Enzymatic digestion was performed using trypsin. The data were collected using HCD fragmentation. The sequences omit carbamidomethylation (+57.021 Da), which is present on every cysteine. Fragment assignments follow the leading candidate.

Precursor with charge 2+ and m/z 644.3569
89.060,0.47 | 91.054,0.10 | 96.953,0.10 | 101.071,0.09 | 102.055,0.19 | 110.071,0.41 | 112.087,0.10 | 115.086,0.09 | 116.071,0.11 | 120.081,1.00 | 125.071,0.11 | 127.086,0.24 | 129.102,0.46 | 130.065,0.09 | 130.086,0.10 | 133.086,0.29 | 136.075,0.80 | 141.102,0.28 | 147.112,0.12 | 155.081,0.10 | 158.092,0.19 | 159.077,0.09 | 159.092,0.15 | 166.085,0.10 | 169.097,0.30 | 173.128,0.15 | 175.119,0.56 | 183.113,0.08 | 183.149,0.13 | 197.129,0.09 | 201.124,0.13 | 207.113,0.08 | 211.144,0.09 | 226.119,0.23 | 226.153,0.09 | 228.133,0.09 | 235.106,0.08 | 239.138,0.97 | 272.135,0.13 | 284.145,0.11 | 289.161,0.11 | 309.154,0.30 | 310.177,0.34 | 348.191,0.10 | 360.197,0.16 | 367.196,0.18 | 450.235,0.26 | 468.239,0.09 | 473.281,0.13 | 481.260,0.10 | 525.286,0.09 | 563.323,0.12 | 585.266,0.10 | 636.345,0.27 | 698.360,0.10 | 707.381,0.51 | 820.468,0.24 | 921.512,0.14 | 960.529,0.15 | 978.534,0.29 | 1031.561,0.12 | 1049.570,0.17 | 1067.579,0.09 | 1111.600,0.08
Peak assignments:
175.119	y1
289.161	y2
360.197	y3
473.281	y4
636.345	y5
707.381	y6
820.468	y7
921.512	y8
978.534	y9
1049.570	y10
525.286	y10^2+
239.138	b2
310.177	b3
367.196	b4
468.239	b5
158.092	y1-17
272.135	y2-17
960.529	y9-18
481.260	y9-17^2+
1031.561	y10-18
450.235	b5-18
563.323	b6-18
211.144	a2
141.102	internal PA-28
159.077	internal GT
169.097	internal PA
207.113	internal AY-28
226.119	internal PAG
235.106	internal AY
348.191	internal IAY
112.087	immonium R-17
136.075	immonium Y
Peptide: (+27.99)-LPAGTIAYLANR (probable)
Chemical formula: C58H94N16O17; Precursor error: +0.7 ppm; Explained intensity: 56%; Measured neutral mass: 1286.699 Da